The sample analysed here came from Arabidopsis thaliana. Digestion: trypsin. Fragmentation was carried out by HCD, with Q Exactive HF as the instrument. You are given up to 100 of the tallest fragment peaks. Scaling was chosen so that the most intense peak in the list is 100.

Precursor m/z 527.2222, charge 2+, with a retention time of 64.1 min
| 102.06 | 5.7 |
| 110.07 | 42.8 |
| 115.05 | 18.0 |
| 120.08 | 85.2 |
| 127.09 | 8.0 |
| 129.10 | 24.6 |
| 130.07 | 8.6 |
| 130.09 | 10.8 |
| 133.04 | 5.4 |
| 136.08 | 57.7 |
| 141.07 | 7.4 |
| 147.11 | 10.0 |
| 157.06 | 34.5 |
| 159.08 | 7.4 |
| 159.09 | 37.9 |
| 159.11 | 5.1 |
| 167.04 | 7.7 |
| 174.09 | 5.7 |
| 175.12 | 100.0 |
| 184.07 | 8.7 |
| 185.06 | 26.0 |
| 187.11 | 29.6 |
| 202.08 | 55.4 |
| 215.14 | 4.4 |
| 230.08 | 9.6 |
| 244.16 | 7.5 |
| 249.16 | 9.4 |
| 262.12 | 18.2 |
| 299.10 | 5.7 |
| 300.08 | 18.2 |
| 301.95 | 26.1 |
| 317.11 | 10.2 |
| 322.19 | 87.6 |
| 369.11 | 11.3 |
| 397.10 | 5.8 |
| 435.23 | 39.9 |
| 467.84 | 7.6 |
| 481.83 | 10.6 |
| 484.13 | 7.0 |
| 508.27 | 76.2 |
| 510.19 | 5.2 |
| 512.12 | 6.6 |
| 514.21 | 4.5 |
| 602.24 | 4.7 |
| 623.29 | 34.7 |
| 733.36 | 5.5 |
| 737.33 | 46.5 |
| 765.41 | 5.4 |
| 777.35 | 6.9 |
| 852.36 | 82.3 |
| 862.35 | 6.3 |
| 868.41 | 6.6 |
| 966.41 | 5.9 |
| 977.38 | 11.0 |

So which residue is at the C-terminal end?
R = arginine.

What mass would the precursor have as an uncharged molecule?
1052.430 Da, from (m/z − 1.00728) × 2.

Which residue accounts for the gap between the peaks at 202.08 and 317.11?
Delta = 115.03; match: aspartate (D) (residue mass 115.03).

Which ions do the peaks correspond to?
mz,ion
120.08,imm(F)
159.09,imm(W)
174.09,a2
175.12,y1
184.07,b2-H2O
185.06,b2-NH3
202.08,b2
230.08,int. ND
299.10,b3-H2O
300.08,b3-NH3
317.11,b3
322.19,y2
508.27,y3
623.29,y4
737.33,y5
852.36,y6
966.41,y7

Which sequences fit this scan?
SNDNDWFR
Probability correct: 99%

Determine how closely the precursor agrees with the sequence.
By calculation the m/z is 527.2229, which means an error of -1.3 ppm.

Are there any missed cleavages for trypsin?
Missed cleavages: none.